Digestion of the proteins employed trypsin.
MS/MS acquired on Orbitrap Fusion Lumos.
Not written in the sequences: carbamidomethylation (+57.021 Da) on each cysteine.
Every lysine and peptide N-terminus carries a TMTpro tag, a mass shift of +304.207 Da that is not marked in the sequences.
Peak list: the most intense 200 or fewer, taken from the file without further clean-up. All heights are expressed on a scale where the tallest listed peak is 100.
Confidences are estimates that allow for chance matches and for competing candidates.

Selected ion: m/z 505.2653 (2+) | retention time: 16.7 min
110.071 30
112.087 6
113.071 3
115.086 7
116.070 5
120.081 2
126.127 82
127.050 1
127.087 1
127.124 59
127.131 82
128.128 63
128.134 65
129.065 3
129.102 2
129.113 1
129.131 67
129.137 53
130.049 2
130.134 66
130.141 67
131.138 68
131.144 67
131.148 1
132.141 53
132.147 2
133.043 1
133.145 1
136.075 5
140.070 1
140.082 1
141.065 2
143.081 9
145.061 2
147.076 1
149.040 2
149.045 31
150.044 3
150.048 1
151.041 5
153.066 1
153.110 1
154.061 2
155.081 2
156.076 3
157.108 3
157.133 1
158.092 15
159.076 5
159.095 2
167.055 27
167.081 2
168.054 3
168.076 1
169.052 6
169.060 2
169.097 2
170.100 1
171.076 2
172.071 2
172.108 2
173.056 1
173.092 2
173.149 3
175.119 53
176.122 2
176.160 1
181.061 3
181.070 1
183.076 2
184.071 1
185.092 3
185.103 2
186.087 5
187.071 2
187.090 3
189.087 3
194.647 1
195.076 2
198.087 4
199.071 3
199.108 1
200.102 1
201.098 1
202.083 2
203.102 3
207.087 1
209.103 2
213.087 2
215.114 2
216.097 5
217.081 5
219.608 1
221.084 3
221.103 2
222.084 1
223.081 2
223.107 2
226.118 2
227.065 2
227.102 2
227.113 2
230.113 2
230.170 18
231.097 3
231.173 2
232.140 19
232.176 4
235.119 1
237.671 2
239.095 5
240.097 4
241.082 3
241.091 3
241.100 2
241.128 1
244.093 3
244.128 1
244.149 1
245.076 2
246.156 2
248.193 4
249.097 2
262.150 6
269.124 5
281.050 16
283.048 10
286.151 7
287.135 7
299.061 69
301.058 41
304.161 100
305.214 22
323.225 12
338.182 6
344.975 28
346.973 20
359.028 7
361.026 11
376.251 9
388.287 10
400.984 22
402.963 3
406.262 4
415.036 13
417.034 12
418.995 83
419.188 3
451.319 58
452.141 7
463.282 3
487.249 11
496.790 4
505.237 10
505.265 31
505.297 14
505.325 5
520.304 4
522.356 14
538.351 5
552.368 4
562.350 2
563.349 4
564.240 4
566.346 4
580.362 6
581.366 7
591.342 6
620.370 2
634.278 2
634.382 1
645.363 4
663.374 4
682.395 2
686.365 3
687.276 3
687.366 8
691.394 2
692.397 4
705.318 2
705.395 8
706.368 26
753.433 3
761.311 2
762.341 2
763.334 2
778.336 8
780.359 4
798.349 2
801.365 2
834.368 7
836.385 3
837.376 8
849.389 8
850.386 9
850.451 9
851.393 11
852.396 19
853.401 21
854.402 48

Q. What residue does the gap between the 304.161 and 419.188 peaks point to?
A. The gap is 115.027, which matches aspartate (D), residue mass 115.027.

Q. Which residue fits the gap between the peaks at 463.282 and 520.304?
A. The spacing of 57.022 matches glycine (G), whose residue mass is 57.021.

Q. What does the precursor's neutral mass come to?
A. 1008.516 Da, which is the difference m/z − 1.00728 multiplied by 2.

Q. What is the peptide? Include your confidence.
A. ASGADER (confidence 99%)

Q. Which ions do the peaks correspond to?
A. 112.087 = imm. R-NH3, 126.127 = tag reporter, 127.124 = tag reporter, 127.131 = tag reporter, 128.128 = tag reporter, 128.134 = tag reporter, 129.113 = imm. R, 129.131 = tag reporter, 129.137 = tag reporter, 130.134 = tag reporter, 130.141 = tag reporter, 131.138 = tag reporter, 131.144 = tag reporter, 131.148 = tag reporter, 132.141 = tag reporter, 132.147 = tag reporter, 133.145 = tag reporter, 157.108 = y1-H2O, 158.092 = y1-NH3, 159.095 = y1-NH3 isotope, 175.119 = y1, 176.122 = y1 isotope, 286.151 = y2-H2O, 287.135 = y2-NH3, 304.161 = y2, 305.214 = cleaved tag, 376.251 = b1, 419.188 = y3, 463.282 = b2, 505.265 = parent++, 520.304 = b3, 563.349 = a4, 591.342 = b4, 634.278 = y6, 706.368 = b5